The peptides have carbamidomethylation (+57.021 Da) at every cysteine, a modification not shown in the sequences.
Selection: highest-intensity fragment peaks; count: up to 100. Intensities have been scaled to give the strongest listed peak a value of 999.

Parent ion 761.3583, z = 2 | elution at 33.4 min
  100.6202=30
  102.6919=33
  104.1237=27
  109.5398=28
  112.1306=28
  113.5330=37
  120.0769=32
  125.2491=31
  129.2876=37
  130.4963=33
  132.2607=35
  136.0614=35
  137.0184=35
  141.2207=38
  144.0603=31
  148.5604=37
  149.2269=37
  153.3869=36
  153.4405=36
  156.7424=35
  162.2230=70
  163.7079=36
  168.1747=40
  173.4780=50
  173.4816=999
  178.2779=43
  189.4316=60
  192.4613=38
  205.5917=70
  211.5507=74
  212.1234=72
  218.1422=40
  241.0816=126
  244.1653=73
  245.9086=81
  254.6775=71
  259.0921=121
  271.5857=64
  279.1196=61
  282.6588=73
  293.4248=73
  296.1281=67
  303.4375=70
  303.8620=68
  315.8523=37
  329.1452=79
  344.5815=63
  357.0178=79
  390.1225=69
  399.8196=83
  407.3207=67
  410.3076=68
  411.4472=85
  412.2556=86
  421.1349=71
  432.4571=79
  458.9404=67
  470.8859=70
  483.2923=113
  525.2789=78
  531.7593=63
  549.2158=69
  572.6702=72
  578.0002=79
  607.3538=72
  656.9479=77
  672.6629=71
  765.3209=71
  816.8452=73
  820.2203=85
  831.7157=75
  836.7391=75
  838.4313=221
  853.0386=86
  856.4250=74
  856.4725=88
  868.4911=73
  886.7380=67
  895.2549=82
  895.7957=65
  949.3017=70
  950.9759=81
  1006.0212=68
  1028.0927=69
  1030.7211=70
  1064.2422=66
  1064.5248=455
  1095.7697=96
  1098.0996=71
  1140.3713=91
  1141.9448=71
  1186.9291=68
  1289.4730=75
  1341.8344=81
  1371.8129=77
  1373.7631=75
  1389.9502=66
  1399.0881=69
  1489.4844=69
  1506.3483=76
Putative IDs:
1. EEAQPEPEEAPAPK (fairly confident)
Calculated mass: 1520.6995 Da
Precursor mass error: +1.7 ppm
Intensity explained: 15%
Bond coverage: 6 of 13
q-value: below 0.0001
Protein match: Uncharacterized protein (CHLRE_02g081250v5, A0A2K3E0L8)
Location: 371-384
Annotated peaks: 241.08 [b(2)-H2O], 244.17 [y(2)], 259.09 [b(2)], 412.26 [y(4)], 483.29 [y(5)], 838.43 [y(8)], 1064.52 [y(10)]

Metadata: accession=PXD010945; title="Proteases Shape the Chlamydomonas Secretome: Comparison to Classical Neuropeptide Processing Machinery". Sample origin: Chlamydomonas reinhardtii. The peptides come from proteins digested with trypsin. Spectra were acquired by HCD fragmentation; the instrument was Orbitrap Fusion.